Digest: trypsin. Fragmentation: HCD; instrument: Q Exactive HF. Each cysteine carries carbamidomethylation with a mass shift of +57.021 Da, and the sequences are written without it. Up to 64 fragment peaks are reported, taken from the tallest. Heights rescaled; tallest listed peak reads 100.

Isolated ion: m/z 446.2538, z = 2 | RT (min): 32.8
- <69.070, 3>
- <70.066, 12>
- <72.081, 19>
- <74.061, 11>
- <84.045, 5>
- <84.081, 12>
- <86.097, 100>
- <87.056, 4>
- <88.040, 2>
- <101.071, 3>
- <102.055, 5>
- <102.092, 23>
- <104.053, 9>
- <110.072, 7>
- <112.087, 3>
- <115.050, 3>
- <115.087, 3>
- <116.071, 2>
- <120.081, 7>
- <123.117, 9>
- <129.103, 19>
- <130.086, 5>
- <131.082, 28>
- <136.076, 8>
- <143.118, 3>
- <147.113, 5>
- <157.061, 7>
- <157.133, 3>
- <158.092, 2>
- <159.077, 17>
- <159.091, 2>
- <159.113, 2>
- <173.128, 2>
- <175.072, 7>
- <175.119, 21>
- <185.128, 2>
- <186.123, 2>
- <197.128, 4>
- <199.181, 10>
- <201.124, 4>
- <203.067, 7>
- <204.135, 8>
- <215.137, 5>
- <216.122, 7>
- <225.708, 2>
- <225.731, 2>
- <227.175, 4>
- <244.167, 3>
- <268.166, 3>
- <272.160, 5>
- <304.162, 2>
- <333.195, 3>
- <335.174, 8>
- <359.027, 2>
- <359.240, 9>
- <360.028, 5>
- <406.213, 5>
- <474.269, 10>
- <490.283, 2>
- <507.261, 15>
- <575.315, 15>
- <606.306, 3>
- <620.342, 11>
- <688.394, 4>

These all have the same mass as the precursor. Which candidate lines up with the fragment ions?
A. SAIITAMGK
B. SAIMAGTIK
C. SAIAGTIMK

Candidate A, SAIITAMGK. Count the b and y ions that match: 8 for A, 4 for B and 4 for C.

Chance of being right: 0.99
Peak assignments: {"147.113": "y1", "204.135": "y2", "335.174": "y3", "406.213": "y4", "507.261": "y5", "620.342": "y6", "159.077": "b2", "272.160": "b3", "129.103": "y1-H2O", "130.086": "y1-NH3", "186.123": "y2-H2O", "131.082": "a2", "244.167": "a3", "157.133": "int. AI-CO", "185.128": "int. AI", "197.128": "int. IT-H2O", "199.181": "int. II-CO", "215.137": "int. IT", "227.175": "int. II", "74.061": "imm. T", "84.081": "imm. K-NH3", "86.097": "imm. L/I", "104.053": "imm. M"}